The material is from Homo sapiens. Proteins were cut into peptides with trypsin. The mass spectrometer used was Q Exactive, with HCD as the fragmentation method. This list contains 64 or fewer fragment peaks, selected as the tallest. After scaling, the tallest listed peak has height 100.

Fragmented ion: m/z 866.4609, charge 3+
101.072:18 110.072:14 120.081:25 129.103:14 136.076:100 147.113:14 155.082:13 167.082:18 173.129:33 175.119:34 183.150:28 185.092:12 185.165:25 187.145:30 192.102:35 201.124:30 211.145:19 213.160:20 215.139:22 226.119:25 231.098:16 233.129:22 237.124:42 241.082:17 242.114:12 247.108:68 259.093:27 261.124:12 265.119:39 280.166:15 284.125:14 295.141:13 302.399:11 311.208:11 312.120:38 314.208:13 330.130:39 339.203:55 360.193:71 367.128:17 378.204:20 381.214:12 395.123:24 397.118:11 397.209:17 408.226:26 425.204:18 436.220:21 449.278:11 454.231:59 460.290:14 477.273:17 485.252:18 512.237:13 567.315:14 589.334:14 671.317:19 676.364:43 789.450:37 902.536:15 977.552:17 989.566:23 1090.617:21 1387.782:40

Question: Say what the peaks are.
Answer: y1 147.113; y3 460.290; y4 589.334; y5 676.364; y6 789.450; y7 902.536; y8 989.566; y9 1090.617; y12 1387.782; y18^2+ 977.552; b2 259.093; b3 330.130; y1-H2O 129.103; y2-NH3 201.124; b2-H2O 241.082; b3-H2O 312.120; b4-H2O 425.204; b5-H2O 512.237; a2 231.098; internal PGA 226.119; internal SLL 314.208; internal PGAL 339.203; internal PGALD 454.231; internal PGALDL 567.315

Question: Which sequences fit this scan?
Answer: EEALSNPGALDLPSLTSLLSEK[GG]AK (0.99)

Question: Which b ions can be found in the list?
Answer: b2 and b3.